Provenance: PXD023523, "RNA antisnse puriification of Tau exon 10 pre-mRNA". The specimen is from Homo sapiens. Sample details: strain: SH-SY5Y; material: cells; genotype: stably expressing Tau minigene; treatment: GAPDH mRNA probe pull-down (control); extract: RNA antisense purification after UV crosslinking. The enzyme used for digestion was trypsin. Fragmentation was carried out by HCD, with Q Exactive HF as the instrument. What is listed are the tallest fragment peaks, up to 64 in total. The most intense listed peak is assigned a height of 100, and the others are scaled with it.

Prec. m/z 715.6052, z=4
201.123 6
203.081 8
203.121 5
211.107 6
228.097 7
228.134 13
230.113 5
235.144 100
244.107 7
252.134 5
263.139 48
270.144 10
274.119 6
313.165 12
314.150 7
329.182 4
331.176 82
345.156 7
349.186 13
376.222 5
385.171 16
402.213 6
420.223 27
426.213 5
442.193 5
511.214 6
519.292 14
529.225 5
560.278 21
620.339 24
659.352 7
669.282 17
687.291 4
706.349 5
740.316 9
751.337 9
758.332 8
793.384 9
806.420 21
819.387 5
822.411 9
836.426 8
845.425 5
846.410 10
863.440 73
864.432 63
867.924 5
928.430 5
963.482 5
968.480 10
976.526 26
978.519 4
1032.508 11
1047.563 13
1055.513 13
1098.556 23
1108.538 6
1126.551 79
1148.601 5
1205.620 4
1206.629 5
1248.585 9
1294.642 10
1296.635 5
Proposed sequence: YVLTGRYDSAPATDGSGTALGWTVAW[+15.9949]K (75%)
Measured neutral mass: 2858.392 Da
Peak identities:
ion	m/z
internal TV	201.123
internal GTA	230.113
a2	235.144
internal GW	244.107
internal PAT-18	252.134
b2	263.139
internal PAT	270.144
internal AW[+15.9949]	274.119
y2-18	331.176
internal GWT	345.156
y2	349.186
b3	376.222
internal PATD	385.171
y3-18	402.213
y3	420.223
internal PATDG	442.193
y4	519.292
internal PATDGS	529.225
y5	620.339
y6	806.420
b7-17	836.426
y7-18	845.425
y7-17	846.410
y7	863.440
b8	968.480
y8	976.526
y9	1047.563
b9	1055.513
a10	1098.556
b10-18	1108.538
b10	1126.551
y10	1148.601
y11	1205.620
y11 13C	1206.629
b12	1294.642